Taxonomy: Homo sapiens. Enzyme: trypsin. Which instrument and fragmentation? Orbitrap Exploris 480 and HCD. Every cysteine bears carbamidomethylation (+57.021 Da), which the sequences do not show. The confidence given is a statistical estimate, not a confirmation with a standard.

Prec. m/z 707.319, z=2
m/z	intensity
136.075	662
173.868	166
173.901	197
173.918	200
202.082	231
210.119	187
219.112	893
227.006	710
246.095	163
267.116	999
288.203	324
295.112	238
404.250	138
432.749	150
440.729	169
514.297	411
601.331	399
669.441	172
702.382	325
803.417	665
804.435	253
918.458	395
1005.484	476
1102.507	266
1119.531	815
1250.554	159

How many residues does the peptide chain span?
The peptide has 12 residues.

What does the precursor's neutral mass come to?
1412.623 Da, calculated as (m/z − 1.00728) × 2.

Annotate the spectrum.
288.203: y2 | 514.297: y4 | 601.331: y5 | 702.382: y6 | 803.417: y7 | 918.458: y8 | 1005.484: y9 | 1119.531: y10 | 1250.554: y11 | 295.112: b2 | 1102.507: y10-NH3 | 267.116: a2 | 202.082: internal NS | 136.075: Imm-Y

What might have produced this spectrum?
{"YMNSDTTSPELR": "almost certain"}

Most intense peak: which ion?
The annotation at m/z 267.116 is a2, which stands for the first 2 residues (YM), charge 1+, minus CO.

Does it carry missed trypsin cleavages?
None.

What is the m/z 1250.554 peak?
m/z 1250.554 represents y11, namely the last 11 residues (MNSDTTSPELR), charge 1+.